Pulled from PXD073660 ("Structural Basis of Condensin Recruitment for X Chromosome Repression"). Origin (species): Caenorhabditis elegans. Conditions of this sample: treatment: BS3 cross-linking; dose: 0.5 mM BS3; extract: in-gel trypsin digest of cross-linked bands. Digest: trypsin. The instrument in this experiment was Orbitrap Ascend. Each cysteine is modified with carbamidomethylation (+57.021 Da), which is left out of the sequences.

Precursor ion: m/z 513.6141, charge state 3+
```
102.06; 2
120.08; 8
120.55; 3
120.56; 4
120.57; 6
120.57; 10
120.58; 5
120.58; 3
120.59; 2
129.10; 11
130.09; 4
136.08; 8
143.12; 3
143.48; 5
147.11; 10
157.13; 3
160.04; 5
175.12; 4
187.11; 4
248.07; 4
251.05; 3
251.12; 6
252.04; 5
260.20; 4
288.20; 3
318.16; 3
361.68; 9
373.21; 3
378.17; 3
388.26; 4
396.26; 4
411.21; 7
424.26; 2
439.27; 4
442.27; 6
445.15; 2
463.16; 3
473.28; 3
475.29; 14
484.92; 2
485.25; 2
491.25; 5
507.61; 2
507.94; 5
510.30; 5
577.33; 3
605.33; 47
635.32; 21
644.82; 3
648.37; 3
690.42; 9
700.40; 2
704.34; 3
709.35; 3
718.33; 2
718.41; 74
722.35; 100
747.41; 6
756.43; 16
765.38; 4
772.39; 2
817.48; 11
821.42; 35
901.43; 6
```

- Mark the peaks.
  y(1)+ +K 147.11
y(2)+ +L 260.20
y(4)+ +GA 388.26
y(5)+ +S 475.29
y(6)+ +C 635.32
y(6)++ 318.16
y(7)+ +S 722.35
y(7)++ 361.68
y(8)+ +V 821.42
y(8)++ 411.21
b(4)+ 442.27
b(5)+ +Y 605.33
b(6)+ +L 718.41
b(7)+ +V 817.48
y(1)-H2O+ 129.10
y(1)-NH3+ 130.09
y(7)-H2O+ 704.34
b(4)-H2O+ 424.26
b(6)-H2O+ 700.40
a(5)+ 577.33
a(6)+ 690.42
precursor-H2O+++ 507.61
VS internal 187.11
SC internal 248.07
VDY internal 378.17
VDYL internal 491.25
immonium Y 136.08

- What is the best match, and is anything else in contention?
  KVVDYLVSCSGALK
Conf.: secure, 99%

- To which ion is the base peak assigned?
  Ion: y(7)+. m/z: 722.35. Corresponds to the last 7 residues (SCSGALK), charge 1+.

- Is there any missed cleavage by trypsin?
  Missed sites: 1, after K1.

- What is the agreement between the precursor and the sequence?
  That is an error of +2.0 ppm, since the calculated m/z is 513.6131.

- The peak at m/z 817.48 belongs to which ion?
  mz=817.48; ion=b(7)+; description=the first 7 residues (KVVDYLV), charge 1+